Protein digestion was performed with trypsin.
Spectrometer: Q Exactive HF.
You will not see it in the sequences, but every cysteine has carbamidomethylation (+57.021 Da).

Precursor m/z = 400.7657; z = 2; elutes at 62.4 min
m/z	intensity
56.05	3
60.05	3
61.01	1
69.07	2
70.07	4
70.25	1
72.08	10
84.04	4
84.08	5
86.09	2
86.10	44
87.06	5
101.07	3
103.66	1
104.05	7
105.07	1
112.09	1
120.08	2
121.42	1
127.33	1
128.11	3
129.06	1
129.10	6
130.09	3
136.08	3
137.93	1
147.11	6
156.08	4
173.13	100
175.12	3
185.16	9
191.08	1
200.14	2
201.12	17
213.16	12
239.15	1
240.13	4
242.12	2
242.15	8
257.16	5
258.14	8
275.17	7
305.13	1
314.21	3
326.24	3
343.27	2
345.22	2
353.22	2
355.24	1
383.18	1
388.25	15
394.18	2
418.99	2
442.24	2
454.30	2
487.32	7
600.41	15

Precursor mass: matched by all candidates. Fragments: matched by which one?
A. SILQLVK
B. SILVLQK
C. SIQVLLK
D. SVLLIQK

SILVLQK (B). How many b and y ions match? 5 for A, 7 for B, 3 for C and 3 for D.

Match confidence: very strong
Fragment annotation:
a1	60.05
imm V	72.08
imm Q-NH3	84.04
imm K-NH3	84.08
imm L/I	86.10
imm Q	101.07
y1-H2O	129.10
y1-NH3	130.09
y1	147.11
a2	173.13
internal LV-CO	185.16
b2	201.12
internal LV	213.16
internal LQ	242.15
y2-H2O	257.16
y2-NH3	258.14
y2	275.17
b3	314.21
internal ILV	326.24
y3	388.25
internal LVLQ	454.30
y4	487.32
y5	600.41